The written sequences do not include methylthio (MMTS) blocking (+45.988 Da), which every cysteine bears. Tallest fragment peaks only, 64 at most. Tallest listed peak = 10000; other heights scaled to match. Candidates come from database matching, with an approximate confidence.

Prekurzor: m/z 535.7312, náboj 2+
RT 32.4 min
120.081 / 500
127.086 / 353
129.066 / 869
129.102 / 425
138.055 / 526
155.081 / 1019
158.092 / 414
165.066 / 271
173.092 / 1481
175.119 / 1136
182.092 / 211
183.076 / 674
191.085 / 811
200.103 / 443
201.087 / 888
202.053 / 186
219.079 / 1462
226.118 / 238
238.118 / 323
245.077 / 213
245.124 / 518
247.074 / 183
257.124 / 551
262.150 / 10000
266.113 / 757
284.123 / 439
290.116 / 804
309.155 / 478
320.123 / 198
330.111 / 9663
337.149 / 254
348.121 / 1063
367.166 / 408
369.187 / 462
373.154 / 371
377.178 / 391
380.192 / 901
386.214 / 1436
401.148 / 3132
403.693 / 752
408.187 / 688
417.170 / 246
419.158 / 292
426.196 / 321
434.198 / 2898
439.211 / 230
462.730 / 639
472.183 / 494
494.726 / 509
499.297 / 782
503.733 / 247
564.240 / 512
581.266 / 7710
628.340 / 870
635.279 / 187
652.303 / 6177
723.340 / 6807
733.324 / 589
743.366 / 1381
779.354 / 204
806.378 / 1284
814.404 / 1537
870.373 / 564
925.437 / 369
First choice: EAM[Oxidation]AAFGDSR
Certainty: near certain
Modified residues: oxidation on M3; Elemental formula: C43H67N13O17S; Monoisotopic mass: 1069.4499 Da; Matched intensity: 76%; Bonds covered: 8 of 9; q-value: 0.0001; Protein: Methylcrotonoyl-CoA carboxylase subunit alpha, mitochondrial (AXG93_3437s1140, A0A176W0T2); Residues: 262-271; Species: Marchantia polymorpha; Order not fixed by the main ion series: E1-A2
Fragment annotation:
mz,ion
120.081,imm(F)
158.092,y1-NH3
173.092,a2
175.119,y1
183.076,b2-H2O
191.085,int(AM[Oxidation]-CO)
201.087,b2
219.079,int(AM[Oxidation])
245.124,y2-NH3
262.150,y2
284.123,b3-CH4SO
290.116,int(AM[Oxidation]A)
320.123,a3
330.111,b3-H2O
348.121,b3
377.178,y3
401.148,b4-H2O
417.170,y4-NH3
419.158,b4
426.196,b5-CH4SO
434.198,y4
472.183,b5-H2O
503.733,p-CH4SO^2
564.240,y5-NH3
581.266,y5
635.279,y6-NH3
652.303,y6
723.340,y7
806.378,y8-CH4SO
870.373,y8

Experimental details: organism=Marchantia polymorpha. Protein cleavage by trypsin. Fragmentation by HCD; spectra measured on Orbitrap Exploris 480.